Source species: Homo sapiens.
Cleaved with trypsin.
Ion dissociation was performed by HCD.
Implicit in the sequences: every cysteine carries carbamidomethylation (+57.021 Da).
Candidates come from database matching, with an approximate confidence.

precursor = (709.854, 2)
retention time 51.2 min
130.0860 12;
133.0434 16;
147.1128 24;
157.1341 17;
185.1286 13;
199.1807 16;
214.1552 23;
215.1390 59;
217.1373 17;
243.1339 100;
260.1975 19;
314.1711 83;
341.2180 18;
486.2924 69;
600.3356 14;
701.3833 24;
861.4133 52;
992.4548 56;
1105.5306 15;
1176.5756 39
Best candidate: LEALMCTNPEIK
Match confidence: very high
Modified residues: only the fixed ones | Formula: C60H103N15O20S2 | Calculated monoisotopic mass: 1417.6945 Da | Matched intensity: 89% | Protein match: Constitutive coactivator of peroxisome proliferator-activated receptor gamma (FAM120B, Q96EK7) | Taxon: Homo sapiens | Measured neutral mass: 1417.693 Da | Order not fixed by the main ion series: L1-E2, P9-E10
Annotated peaks:
130.0860,y1-NH3
133.0434,imm(C(cam))
147.1128,y1
157.1341,AL-CO internal
185.1286,AL internal
215.1390,a2
243.1339,b2
260.1975,y2
314.1711,b3
486.2924,y4
600.3356,y5
701.3833,y6
861.4133,y7
992.4548,y8
1105.5306,y9
1176.5756,y10